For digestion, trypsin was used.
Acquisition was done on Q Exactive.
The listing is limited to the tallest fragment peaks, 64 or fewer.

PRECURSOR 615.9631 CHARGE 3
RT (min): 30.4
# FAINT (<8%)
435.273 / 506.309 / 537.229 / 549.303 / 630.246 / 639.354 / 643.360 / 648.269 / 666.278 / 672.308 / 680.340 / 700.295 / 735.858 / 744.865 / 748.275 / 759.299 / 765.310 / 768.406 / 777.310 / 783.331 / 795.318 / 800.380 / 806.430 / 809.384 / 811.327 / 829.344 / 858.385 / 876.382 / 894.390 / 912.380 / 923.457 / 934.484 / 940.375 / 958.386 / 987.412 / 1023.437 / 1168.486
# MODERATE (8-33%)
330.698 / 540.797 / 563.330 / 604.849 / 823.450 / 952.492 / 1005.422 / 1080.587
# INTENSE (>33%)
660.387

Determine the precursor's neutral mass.
1844.867 Da, the result of (m/z minus 1.00728) times 3.

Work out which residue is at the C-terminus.
R, that is, arginine.

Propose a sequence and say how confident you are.
EVEEC[+47.9847]KKEYPGAFIR (confidence 90%)

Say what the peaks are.
660.39: y6
563.33: y5
330.70: y6^2
952.49: y8
823.45: y7
1080.59: y9
1005.42: b8-H2O
540.80: y9^2
604.85: y10^2
506.31: y4
680.34: y11^2
809.38: y13^2
876.38: b7-H2O
800.38: y13-H2O^2
435.27: y3
934.48: y8-H2O
735.86: y12-H2O^2
549.30: KKEY internal
643.36: y6-NH3
744.87: y12^2
1168.49: b9-H2O
1023.44: b8
806.43: y7-NH3
894.39: b7

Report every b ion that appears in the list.
b7 and b8.

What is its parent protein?
Ribulose bisphosphate carboxylase small subunit 2B, chloroplastic (RBCS-2B, P10797), residues 141 to 155; number of other genes with the same peptide: 4.

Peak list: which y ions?
y3, y4, y5, y6, y7, y8, y9, y10, y11, y12 and y13.

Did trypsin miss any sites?
Missed cleavages: 2; C-terminal to K6 and K7.